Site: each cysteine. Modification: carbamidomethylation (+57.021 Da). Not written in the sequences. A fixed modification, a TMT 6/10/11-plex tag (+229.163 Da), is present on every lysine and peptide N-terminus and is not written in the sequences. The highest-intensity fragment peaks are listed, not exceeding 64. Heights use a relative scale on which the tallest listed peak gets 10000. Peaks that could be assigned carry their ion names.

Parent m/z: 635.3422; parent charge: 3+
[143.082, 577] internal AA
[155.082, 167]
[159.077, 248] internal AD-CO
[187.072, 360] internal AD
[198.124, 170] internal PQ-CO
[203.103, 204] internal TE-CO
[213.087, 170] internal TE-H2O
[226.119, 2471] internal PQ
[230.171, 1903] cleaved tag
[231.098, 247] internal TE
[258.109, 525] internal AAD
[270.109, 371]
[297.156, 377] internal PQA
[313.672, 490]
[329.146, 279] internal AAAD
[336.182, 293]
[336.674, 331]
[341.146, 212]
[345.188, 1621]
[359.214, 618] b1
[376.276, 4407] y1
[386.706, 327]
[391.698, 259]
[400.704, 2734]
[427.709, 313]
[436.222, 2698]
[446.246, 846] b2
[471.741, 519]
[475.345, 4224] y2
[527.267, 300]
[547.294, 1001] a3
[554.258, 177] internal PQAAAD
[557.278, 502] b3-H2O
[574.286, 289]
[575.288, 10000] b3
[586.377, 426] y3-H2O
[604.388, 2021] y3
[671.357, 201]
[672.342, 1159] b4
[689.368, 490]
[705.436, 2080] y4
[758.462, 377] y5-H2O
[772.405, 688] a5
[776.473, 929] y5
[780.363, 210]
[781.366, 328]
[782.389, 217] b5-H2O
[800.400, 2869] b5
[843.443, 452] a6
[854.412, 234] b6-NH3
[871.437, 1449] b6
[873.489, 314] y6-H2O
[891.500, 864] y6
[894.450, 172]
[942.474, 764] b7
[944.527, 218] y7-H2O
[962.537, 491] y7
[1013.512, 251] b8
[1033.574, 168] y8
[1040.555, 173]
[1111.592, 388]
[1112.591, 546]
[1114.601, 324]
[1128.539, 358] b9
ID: ESEPQAAADATEVK, almost certain
Modifications: only the fixed ones
Calculated mass: 1902.9940 Da
Precursor error: +5.6 ppm
Intensity explained: 77%
Bond coverage: 13 of 13
Species: Mus musculus
Precursor neutral mass: 1903.005 Da
Residues the ladder does not order: none

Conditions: Sample: Mus musculus. The sample: material: spinal cord, Triton X-100 insoluble fraction; extract: 0.5% Triton X-100 insoluble fraction. Digestion enzyme: trypsin. Analysis was carried out on Orbitrap Fusion Lumos.